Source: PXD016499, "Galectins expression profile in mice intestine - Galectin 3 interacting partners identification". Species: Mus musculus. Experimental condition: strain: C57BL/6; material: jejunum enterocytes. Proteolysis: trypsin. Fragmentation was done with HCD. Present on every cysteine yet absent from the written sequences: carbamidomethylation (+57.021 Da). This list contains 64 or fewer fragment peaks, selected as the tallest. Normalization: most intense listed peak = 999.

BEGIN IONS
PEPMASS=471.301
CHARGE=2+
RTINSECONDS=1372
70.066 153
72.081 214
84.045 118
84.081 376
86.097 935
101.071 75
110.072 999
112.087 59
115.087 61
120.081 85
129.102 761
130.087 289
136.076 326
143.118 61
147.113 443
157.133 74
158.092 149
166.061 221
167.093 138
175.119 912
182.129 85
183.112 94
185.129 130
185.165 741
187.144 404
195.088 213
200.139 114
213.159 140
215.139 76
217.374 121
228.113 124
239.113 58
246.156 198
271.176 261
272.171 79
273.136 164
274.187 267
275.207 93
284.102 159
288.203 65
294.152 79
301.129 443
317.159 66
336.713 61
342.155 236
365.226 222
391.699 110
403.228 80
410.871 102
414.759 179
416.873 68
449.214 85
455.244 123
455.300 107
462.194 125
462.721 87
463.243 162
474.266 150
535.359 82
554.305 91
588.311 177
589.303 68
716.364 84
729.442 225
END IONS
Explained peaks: y1 +K (147.113), y2 +K (275.207), y4 +FI (535.359), y5++ +H (336.713), y6 +G (729.442), y6++ (365.226), y7++ +V (414.759), b2 +LV (213.159), b5 +GHF (554.305), y1-H2O (129.102), y1-NH3 (130.087), a2 (185.165), GHF internal (342.155), GHFI internal (455.244), V immonium (72.081), K-NH3 immonium (84.081), L/I immonium (86.097), H immonium (110.072), F immonium (120.081)
Proposed peptides:
1. LVGHFIKK - high, 99%
Formula: C46H76N12O9
Intensity explained: 48%
Protein's organism: Mus musculus
Measured neutral mass: 940.587 Da
Order taken from the database: none